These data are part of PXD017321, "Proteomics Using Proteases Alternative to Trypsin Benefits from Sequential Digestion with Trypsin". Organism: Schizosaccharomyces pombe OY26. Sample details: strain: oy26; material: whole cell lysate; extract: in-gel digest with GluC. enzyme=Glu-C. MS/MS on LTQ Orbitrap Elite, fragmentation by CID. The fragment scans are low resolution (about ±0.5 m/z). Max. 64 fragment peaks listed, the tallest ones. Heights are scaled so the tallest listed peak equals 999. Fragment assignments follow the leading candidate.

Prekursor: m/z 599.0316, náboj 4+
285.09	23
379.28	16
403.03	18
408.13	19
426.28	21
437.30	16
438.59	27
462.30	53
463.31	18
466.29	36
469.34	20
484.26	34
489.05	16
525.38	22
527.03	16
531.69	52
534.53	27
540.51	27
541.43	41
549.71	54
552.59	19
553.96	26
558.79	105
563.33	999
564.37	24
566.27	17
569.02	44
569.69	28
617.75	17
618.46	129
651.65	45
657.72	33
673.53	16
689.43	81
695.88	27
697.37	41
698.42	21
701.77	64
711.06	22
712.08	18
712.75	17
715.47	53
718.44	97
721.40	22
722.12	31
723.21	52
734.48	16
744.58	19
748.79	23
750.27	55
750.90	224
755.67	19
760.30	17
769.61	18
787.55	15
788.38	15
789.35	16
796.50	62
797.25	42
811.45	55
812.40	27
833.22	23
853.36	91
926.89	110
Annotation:
462.30 y3 +WKE
796.50 y13 2+
853.36 y14 2+ +L
926.89 y15 2+ +F
718.44 y18 3+ +SNV
689.43 b7
563.33 y14-H2O 3+ or y14-NH3 3+
463.31 y3 13C
Interpretation: SGPSNVFLYDHAEGDKVDWKE
Chance of being right: 99%
Other possibilities: none
Chemical formula: C107H153N27O36; Precursor mass error: +0.1 ppm; Matched intensity: 44%; Neutral mass: 2392.097 Da